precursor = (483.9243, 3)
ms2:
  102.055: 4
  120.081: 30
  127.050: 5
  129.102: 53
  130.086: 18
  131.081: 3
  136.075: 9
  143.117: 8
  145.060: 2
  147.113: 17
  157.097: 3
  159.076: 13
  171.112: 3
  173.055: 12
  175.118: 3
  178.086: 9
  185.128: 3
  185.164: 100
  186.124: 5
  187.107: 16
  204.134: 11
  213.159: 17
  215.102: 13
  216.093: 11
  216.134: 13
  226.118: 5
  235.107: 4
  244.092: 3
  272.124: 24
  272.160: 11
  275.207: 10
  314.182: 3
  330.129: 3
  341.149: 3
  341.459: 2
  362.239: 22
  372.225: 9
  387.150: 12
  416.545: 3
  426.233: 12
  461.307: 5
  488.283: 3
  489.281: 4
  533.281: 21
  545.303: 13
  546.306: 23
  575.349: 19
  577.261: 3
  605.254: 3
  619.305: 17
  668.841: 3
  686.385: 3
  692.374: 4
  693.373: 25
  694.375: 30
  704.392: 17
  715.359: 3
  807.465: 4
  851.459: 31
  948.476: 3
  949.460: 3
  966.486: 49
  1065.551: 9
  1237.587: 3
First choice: LVGDVDFENVSKK
Confidence: 99%
Next best: none found
Modifications: none
Elemental formula: C64H104N16O22
Error: -0.0 ppm
Explained intensity: 70%
Bond coverage: 11 of 12
Order taken from the database: G3-D4
Marked peaks: 102.055 -> E immonium; 120.081 -> F immonium; 129.102 -> y(1)-H2O; 130.086 -> y(1)-NH3; 145.060 -> int GD-CO; 147.113 -> y(1); 157.097 -> int VG; 173.055 -> int GD; 185.164 -> a(2); 187.107 -> int VS; 213.159 -> b(2); 215.102 -> int DV; 216.134 -> int SK; 244.092 -> int EN; 272.124 -> int VGD; 275.207 -> y(2); 330.129 -> int DVD; 362.239 -> y(3); 387.150 -> int GDVD; 426.233 -> y(7)++; 461.307 -> y(4); 533.281 -> y(9)++; 575.349 -> y(5); 619.305 -> y(11)++; 668.841 -> y(12)++; 686.385 -> y(6)-H2O; 704.392 -> y(6); 851.459 -> y(7); 948.476 -> y(8)-H2O; 949.460 -> y(8)-NH3; 966.486 -> y(8); 1065.551 -> y(9)

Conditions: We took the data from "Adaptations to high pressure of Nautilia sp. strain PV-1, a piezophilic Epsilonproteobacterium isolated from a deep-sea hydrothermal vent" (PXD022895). Sample species: Nautilia sp. PV-1. Protein cleavage by trypsin. Recorded on Q Exactive HF.